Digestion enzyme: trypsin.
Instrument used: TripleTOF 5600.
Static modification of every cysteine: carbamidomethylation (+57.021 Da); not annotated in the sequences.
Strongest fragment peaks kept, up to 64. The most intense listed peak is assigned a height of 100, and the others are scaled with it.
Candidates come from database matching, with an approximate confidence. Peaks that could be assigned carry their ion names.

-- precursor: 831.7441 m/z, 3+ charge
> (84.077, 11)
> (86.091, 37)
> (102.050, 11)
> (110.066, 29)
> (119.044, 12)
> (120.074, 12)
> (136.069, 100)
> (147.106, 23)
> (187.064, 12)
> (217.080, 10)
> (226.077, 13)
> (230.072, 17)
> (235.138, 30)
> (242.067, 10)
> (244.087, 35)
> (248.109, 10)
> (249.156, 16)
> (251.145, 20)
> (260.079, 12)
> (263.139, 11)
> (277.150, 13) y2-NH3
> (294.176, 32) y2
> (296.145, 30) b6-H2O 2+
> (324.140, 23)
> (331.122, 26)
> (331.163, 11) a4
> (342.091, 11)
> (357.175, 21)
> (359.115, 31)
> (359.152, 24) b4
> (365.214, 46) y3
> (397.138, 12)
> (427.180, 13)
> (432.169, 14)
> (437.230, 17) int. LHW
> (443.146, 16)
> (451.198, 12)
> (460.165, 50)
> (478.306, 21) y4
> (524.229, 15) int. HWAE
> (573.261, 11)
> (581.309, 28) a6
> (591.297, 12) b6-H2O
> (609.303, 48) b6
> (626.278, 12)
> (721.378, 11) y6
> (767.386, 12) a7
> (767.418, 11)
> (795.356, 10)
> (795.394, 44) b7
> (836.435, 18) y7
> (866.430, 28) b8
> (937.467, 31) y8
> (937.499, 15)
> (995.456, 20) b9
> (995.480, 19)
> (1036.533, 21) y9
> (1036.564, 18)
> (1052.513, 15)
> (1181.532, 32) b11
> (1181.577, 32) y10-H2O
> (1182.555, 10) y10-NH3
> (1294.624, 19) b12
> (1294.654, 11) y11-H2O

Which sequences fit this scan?
GSDVLHWAEGELYVTDNEIAFK [confident]

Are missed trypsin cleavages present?
The peptide contains none.

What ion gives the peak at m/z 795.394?
You are looking at b7 at m/z 795.394, which corresponds to the first 7 residues (GSDVLHW), charge 1+.

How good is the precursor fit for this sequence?
We calculate m/z 831.7359, so the error is +9.8 ppm.